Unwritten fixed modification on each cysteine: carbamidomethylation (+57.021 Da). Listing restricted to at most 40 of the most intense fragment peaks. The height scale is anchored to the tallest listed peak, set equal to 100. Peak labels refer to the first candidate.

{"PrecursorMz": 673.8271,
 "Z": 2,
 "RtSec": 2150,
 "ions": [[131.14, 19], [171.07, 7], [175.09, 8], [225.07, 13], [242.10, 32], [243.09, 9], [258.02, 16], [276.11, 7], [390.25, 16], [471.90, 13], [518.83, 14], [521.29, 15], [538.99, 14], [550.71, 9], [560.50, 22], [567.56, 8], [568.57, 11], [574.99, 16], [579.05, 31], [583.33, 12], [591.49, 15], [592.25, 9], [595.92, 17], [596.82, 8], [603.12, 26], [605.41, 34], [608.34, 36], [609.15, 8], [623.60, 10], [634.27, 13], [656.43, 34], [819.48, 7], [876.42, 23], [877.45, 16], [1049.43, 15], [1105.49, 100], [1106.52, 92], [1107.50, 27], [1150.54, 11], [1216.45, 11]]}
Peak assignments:
175.09  y1 +R
276.11  y2 +T
390.25  y3 +N
521.29  y4 +M
634.27  y5 +L
819.48  y7 +GQ
876.42  y8 +G
1105.49  y11 +GGD
242.10  b2 +IQ
1216.45  y12-17
608.34  y12-18^2
225.07  b2-17
877.45  y8 iso1
Potential peptides:
1. IQGGDGGQLMNTR | confident
Modified residues: none
Calculated mass: 1345.6408 Da
Precursor mass error: -0.9 ppm
Share of listed intensity explained: 37%
Bond coverage: 8 of 12
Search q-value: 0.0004
Precursor neutral mass: 1345.640 Da

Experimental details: The sample was digested using trypsin. The spectra come from Orbitrap Fusion, and fragmentation was by HCD. MS2 resolution: low (0.5 m/z tolerance).